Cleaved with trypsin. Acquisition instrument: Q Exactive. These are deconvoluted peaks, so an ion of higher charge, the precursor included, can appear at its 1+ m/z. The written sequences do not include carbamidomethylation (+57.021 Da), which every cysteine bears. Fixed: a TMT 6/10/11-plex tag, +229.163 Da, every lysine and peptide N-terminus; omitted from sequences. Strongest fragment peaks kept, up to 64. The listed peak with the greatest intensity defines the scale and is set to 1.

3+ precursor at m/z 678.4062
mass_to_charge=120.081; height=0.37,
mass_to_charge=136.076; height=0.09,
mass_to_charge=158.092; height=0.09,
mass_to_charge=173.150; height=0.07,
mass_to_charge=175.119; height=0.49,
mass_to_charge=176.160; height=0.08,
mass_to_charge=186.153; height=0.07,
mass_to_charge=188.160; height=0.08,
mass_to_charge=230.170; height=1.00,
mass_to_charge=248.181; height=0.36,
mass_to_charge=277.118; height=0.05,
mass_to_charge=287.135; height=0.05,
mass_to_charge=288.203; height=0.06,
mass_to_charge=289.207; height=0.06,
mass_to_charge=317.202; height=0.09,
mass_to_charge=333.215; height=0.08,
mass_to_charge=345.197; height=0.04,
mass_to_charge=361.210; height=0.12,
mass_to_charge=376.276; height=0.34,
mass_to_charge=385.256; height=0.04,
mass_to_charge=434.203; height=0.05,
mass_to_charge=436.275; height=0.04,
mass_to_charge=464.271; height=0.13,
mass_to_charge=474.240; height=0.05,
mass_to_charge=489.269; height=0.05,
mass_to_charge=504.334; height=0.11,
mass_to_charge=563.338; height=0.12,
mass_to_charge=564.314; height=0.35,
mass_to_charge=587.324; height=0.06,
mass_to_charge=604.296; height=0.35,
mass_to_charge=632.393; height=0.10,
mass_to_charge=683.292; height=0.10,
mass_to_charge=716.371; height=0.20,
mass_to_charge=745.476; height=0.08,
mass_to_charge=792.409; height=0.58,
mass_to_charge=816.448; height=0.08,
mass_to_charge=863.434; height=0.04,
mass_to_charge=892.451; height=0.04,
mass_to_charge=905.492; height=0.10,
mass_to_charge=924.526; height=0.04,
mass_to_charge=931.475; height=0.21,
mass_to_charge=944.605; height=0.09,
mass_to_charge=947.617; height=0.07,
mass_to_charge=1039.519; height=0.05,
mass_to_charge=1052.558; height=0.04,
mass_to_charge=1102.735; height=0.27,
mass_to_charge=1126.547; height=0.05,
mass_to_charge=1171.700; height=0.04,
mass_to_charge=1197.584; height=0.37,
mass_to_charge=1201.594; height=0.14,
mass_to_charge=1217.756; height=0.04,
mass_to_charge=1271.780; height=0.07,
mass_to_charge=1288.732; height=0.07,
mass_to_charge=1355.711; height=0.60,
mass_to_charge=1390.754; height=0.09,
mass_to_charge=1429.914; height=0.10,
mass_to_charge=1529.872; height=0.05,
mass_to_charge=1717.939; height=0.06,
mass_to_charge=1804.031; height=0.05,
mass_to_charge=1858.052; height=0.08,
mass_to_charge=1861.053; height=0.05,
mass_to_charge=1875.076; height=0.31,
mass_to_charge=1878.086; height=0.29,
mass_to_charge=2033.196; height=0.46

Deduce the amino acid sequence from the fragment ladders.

Precursor m/z 678.4062 at 3+ works out to 2032.197 Da neutral mass.

Take water plus a proton (19.018) as the start and read the y series from the C-terminus:
y1 376.276: +357.258 = K(+229.16)
y2 504.334: +128.058 = Q
y3 632.393: +128.059 = Q
y4 745.476: +113.083 = L/I
y5 1102.735: +357.259 = K(+229.16)
y6 1217.756: +115.021 = D
y8 1429.914: +212.158 = a gap consistent with L/I + V
From the last y ion to the whole peptide (MH+): 603.29 = unidentified residues

From a start of one proton (1.007), the b ions read from the N-terminal end:
b1 361.210: +360.203 = M with the terminal +229.16
b2 489.269: +128.059 = Q
b3 604.296: +115.027 = D
b5 816.448: +212.152 = a gap consistent with L/I + V
b6 931.475: +115.027 = D
b7 1288.732: +357.257 = K(+229.16)
b9 1529.872: +241.140 = a gap consistent with L/I + Q
Gap from the last b ion to MH+ - H2O: 485.32 = a gap consistent with K(+229.16) + Q

Partial sequence: MQD<212.152>DKLQQK. Any L could be I.

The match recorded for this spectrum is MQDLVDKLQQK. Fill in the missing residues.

212.152 Da is LV, whose residues add up to 212.152.
Its calculated mass is 2032.196 Da, and the precursor gives 2032.197.

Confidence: 99%
Fragment ions:
y1: 376.276
y2: 504.334
y3: 632.393
y4: 745.476
y5: 1102.735
y6: 1217.756
y8: 1429.914
b1: 361.210
b2: 489.269
b3: 604.296
b5: 816.448
b6: 931.475
b7: 1288.732
b9: 1529.872
a1: 333.215
parent: 2033.196
whole tag: 230.170